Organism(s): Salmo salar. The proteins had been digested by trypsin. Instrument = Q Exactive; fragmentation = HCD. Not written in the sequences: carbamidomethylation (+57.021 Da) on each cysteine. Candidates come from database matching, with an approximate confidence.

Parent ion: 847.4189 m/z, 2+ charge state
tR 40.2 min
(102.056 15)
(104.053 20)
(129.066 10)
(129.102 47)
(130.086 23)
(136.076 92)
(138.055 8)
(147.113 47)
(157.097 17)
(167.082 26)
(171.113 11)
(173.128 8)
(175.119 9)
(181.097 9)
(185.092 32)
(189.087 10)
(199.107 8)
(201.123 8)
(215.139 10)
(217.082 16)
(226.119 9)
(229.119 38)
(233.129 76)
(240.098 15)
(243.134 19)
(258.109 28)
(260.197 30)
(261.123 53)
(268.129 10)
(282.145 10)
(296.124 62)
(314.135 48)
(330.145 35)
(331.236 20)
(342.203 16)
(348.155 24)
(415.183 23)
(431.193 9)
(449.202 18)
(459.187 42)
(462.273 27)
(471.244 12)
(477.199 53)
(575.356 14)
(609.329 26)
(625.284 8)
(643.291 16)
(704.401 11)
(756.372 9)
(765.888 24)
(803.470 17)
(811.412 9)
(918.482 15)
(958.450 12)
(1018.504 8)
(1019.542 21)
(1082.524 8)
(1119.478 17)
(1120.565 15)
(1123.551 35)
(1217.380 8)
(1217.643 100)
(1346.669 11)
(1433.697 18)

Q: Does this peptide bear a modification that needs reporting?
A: No.

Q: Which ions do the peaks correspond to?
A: 147.113: y1 +K, 260.197: y2 +L, 331.236: y3 +A, 462.273: y4 +M, 575.356: y5 +I, 704.401: y6 +E, 803.470: y7 +V, 1019.542: y9 +TD, 1217.643: y11 +PT, 609.329: y11++, 765.888: y14++ +PSE, 261.123: b2 +YP, 348.155: b3 +S, 477.199: b4 +E, 1119.478: b10, 129.102: y1-H2O, 130.086: y1-NH3, 330.145: b3-H2O, 459.187: b4-H2O, 233.129: a2, 449.202: a4, 157.097: internal PS-CO, 167.082: internal PS-H2O, 171.113: internal PT-CO, 181.097: internal PT-H2O, 185.092: internal PS, 189.087: internal SE-CO, 199.107: internal PT, 215.139: internal EI-CO, 217.082: internal SE, 243.134: internal EI, 296.124: internal PSE-H2O, 314.135: internal PSE, 415.183: internal SEPT, 643.291: internal PTTDVE, 102.056: immonium E, 104.053: immonium M, 136.076: immonium Y

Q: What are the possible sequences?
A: YPSEPTTDVEIMALK
Estimated confidence: 0.99
Alternative assignments: nothing close
Probably mixed in: VEIEVPQSCSYILR, charge 2, m/z 846.93; its peaks: 175.119: y1, 229.119: b2, 342.203: b3, 471.244: b4, 811.412: y6, 1123.551: y9